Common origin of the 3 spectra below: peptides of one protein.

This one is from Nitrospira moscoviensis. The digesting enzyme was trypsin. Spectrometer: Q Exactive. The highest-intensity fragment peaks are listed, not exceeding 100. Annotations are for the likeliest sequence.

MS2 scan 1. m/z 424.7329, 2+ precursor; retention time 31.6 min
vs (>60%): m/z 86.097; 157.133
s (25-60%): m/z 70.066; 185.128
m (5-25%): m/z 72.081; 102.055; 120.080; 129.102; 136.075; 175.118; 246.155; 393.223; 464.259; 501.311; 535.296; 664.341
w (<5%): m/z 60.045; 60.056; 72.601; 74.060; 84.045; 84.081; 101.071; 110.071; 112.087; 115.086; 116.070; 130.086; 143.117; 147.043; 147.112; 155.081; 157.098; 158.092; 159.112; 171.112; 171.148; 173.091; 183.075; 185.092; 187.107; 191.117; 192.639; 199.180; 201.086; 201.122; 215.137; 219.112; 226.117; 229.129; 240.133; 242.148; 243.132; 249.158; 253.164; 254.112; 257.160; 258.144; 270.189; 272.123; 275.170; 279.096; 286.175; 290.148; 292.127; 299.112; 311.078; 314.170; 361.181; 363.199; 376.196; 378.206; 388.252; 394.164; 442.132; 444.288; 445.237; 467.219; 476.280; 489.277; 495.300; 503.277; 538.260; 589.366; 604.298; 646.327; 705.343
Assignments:
175.118: y1 +R
246.155: y2 +A
393.223: y3 +F
464.259: y4 +A
535.296: y5 +A
664.341: y6 +E
185.128: b2 +AL
314.170: b3 +E
158.092: y1-NH3
229.129: y2-NH3
376.196: y3-NH3
646.327: y6-H2O
157.133: a2
286.175: a3
173.091: internal EA-CO
183.075: internal EA-H2O
191.117: internal AF-CO
201.086: internal EA
215.137: internal LE-CO
219.112: internal AF
243.132: internal LE
254.112: internal EAA-H2O
272.123: internal EAA
290.148: internal AAF
84.045: imm(E-H2O)
86.097: imm(L/I)
102.055: imm(E)
112.087: imm(R-NH3)
120.080: imm(F)
Potential peptides:
- ALEAAFAR - 99%

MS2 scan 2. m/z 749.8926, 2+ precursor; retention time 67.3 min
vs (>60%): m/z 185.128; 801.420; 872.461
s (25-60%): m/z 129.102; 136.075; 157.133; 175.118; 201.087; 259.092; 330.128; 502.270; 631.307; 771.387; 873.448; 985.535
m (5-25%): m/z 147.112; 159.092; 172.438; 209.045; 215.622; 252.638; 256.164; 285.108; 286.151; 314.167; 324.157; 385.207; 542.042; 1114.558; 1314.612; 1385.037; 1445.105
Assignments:
175.118: y1 +R
502.270: y4 +AQQ
631.307: y5 +E
801.420: y7 +GL
872.461: y8 +A
985.535: y9 +L
185.128: b2 +AL
256.164: b3 +A
385.207: b4 +E
286.151: y2-NH3
157.133: a2
201.087: internal AE
259.092: internal EE
314.167: internal LAE
330.128: internal AEE
Potential peptides:
- ALAEELAGLEAQQR - 99%

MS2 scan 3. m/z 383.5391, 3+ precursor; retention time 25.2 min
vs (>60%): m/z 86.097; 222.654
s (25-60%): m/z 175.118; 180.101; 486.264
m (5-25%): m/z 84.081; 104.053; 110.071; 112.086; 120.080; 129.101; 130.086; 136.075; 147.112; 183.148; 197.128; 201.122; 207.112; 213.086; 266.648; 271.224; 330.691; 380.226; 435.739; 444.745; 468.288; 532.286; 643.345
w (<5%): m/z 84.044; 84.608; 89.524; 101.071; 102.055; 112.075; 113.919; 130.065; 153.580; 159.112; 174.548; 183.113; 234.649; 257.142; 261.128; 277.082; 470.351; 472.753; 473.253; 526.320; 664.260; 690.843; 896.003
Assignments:
175.118: y1 +R
222.654: y3++ +LR
330.691: y5++ +TD
380.226: y6++ +V
444.745: y7++ +E
261.128: b2 +IM[Oxidation]
643.345: y5-NH3
435.739: y7-H2O++
197.128: b2-CH4SO
183.113: internal VT-H2O
201.122: internal VT
277.082: internal M[Oxidation]E
486.264: internal TDLR
84.044: imm(E-H2O)
86.097: imm(L/I)
102.055: imm(E)
104.053: imm(M)
112.086: imm(R-NH3)
Potential peptides:
- IM[Oxidation]EVTDLRR - 99%

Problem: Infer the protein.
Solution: Uncharacterized protein (NITMOv2_0848, A0A0K2G8J3).

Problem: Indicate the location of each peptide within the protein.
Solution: IMEVTDLRR (18-26), ALEAAFAR (134-141), ALAEELAGLEAQQR (152-165).

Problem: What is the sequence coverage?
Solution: Sequence coverage is 12% (31 of 257 residues).